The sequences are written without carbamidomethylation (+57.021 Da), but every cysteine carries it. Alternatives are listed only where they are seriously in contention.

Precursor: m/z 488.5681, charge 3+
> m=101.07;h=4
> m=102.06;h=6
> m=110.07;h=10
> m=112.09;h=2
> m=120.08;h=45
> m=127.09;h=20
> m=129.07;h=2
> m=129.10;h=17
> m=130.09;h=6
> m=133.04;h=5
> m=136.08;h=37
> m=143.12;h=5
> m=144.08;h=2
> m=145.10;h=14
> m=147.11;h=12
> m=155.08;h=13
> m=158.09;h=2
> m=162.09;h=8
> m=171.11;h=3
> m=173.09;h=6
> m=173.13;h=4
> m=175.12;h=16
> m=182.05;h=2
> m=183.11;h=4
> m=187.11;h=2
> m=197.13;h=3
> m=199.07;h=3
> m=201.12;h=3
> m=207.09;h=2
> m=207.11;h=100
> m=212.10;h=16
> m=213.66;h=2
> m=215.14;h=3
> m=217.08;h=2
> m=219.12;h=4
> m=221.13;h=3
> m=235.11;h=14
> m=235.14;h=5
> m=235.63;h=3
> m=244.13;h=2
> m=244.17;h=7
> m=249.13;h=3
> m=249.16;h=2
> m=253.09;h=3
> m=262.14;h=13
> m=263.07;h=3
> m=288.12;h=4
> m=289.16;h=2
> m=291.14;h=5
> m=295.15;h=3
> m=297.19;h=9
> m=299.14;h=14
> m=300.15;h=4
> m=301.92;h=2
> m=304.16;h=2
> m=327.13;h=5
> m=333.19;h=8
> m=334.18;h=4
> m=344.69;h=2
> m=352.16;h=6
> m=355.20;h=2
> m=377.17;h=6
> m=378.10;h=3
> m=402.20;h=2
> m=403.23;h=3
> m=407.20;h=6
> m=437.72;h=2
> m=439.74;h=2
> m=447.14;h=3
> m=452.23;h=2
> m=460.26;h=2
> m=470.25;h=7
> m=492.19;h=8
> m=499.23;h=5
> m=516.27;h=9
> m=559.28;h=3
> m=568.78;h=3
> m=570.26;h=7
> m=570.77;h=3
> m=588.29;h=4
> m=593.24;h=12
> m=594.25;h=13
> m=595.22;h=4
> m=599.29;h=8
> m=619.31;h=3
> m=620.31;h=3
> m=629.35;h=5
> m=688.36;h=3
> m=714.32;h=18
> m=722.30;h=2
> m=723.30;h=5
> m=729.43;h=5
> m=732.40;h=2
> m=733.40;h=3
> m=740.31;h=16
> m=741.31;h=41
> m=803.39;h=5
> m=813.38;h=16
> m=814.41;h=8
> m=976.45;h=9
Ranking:
1. GPGLYYVDEHGTR | firm, 99%
Modified residues: none | Backbone bonds with an ion: 10 of 12 | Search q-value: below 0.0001 | Protein: Proteasome subunit beta type-8 (PSMB8, P28062) | Position in protein: 180-192 | Protein's organism: Homo sapiens | Measured neutral mass: 1462.682 Da | Order not shown by the fragments: G1-P2, G11-T12
Annotated peaks:
102.06: Imm-E
110.07: Imm-H
112.09: Imm-R-NH3
127.09: a2
136.08: Imm-Y
155.08: b2
158.09: y1-NH3
175.12: y1
212.10: b3
235.63: y4^2
291.14: y5-H2O^2
300.15: y5^2
333.19: y3
407.20: y7^2
452.23: y4-H2O
470.25: y4
570.26: y9^2
599.29: y5
714.32: y6
813.38: y7
976.45: y8
Probable second peptide in the scan: SFFTDDDK [z=2] - y1 147.11, b2 235.11, y2 262.14, y3 377.17, y4 492.19, y5 593.24, y6 740.31

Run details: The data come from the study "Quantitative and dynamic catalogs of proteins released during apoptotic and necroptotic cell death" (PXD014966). Sampled organism(s): Homo sapiens. Experimental condition: treatment: vehicle (DMSO); time: 7 h; method: label-free. Peptides were produced with trypsin as the protease. Fragmented by HCD.